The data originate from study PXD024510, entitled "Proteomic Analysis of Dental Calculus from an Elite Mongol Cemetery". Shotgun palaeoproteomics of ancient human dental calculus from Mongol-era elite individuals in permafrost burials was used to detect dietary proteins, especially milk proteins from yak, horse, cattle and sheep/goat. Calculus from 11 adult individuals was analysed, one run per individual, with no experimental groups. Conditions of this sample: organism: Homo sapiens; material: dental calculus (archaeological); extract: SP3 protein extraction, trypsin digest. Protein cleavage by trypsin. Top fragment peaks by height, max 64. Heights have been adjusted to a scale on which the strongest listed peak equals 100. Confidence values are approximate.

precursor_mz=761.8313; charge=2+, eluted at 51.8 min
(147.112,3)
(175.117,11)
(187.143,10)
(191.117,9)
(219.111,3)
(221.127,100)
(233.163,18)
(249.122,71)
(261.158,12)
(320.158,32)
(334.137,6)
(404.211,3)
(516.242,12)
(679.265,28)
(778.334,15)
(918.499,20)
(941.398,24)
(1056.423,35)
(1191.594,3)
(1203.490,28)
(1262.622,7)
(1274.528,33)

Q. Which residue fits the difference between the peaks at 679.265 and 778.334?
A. The difference is 99.069, which corresponds to valine (V), residue mass 99.068.

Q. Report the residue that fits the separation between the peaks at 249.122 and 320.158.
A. The match is alanine (A): gap 71.036, residue mass 71.037.

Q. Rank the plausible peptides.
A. TFAFDYVC(+57.02)DDAAK
Probability: 99%

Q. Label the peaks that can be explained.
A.
147.112: y1
191.117: int(FA-CO)
219.111: int(FA)
221.127: a2
249.122: b2
320.158: b3
334.137: int(AFD)
404.211: y4
679.265: y6
778.334: y7
941.398: y8
1056.423: y9
1203.490: y10
1274.528: y11

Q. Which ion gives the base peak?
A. The peak at m/z 221.127 is assigned to a2, which represents the first 2 residues (TF), charge 1+, minus CO.

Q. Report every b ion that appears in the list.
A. b2 and b3.